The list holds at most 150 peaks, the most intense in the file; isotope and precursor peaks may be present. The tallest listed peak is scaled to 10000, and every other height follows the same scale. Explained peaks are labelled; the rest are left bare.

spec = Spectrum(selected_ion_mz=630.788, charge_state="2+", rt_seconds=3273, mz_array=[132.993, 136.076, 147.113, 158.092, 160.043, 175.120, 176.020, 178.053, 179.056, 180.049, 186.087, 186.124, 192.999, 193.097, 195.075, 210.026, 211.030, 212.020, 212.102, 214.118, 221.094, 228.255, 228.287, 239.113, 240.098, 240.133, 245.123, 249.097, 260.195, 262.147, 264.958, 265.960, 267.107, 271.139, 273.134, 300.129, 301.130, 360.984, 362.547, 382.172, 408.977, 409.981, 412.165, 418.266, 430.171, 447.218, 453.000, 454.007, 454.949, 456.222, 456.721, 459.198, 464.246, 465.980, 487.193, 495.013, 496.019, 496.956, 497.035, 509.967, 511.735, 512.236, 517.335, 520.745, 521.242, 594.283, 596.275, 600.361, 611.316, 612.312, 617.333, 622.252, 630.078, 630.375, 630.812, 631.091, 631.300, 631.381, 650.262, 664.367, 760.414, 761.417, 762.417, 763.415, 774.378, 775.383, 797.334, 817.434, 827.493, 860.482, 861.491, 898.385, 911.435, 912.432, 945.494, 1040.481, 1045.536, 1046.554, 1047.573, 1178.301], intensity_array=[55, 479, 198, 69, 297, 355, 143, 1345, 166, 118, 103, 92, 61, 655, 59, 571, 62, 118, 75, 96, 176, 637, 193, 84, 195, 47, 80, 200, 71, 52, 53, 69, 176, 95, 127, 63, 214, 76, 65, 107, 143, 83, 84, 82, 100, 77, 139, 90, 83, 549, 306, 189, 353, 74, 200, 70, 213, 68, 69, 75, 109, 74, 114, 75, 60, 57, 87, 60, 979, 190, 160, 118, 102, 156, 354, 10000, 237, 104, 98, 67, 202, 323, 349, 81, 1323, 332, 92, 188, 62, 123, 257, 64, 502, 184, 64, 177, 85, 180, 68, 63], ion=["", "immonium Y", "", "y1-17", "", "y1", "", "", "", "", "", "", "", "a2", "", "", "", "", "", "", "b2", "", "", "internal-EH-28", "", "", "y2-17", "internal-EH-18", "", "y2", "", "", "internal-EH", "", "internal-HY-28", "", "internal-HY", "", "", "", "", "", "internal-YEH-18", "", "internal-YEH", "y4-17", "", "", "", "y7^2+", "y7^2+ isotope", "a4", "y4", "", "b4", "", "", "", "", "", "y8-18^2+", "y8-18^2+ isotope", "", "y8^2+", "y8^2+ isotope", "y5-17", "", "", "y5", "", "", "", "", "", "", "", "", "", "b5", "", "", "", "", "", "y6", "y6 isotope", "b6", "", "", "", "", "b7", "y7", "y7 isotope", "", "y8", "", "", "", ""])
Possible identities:
* GYEHYFTTSR - very high, 99%
Modified residues: none
Chemical formula: C57H77N15O18
Calculated monoisotopic mass: 1259.5571 Da
Bond coverage: 8 of 9
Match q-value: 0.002
Order not shown by the fragments: G1-Y2

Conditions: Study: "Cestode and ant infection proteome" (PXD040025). The sample is from Temnothorax nylanderi. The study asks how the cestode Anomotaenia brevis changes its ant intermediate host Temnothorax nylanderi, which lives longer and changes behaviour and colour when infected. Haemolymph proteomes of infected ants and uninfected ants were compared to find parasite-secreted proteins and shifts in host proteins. Protease for the digest: trypsin. Acquired on Q Exactive HF with HCD.